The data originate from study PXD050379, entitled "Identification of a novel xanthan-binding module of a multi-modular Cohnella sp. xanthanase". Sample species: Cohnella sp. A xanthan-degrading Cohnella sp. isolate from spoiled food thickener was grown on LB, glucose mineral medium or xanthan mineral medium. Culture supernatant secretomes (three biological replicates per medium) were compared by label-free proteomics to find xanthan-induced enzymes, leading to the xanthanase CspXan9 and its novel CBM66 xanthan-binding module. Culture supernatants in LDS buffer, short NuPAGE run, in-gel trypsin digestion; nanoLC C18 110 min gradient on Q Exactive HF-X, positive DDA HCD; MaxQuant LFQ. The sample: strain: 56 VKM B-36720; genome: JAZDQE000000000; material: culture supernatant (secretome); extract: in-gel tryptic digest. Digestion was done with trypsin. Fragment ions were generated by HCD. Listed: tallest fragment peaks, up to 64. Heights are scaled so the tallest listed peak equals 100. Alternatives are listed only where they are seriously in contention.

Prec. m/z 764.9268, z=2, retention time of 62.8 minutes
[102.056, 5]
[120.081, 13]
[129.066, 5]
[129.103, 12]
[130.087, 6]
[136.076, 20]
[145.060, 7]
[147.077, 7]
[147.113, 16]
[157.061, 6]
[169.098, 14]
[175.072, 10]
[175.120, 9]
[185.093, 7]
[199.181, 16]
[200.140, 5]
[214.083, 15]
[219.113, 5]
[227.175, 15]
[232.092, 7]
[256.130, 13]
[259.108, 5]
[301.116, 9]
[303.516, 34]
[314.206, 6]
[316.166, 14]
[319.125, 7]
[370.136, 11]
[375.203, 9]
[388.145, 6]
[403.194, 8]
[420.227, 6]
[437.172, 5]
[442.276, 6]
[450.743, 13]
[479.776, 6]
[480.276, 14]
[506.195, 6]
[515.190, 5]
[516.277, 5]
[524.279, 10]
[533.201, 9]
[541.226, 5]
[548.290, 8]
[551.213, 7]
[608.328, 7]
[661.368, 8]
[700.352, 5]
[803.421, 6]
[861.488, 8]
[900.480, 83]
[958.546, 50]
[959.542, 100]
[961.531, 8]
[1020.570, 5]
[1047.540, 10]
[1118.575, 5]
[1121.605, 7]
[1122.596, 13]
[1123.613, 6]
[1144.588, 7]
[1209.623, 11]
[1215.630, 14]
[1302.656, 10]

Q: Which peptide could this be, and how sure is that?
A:
- LLSPAFPMVMPGIR: 0.99

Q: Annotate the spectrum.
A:
| m/z | ion |
|---|---|
| 120.081 | immonium F |
| 175.120 | y1 |
| 199.181 | a2 |
| 227.175 | b2 |
| 256.130 | int. SPA |
| 314.206 | b3 |
| 316.166 | int. PAF |
| 403.194 | int. SPAF |
| 442.276 | y4 |
| 450.743 | y8++ |
| 524.279 | y9++ |
| 608.328 | y11++ |
| 803.421 | y7 |
| 900.480 | y8 |
| 1047.540 | y9 |
| 1118.575 | y10 |
| 1215.630 | y11 |
| 1302.656 | y12 |
Apparently also in the isolation window: SSGSSYPSLLQC(+57.02)LK, charge 2, m/z 763.88; its peaks: y1 147.113, b2 175.072, b3 232.092, b4 319.125, y3 420.227, y5 661.368, y7 861.488, y9 1121.605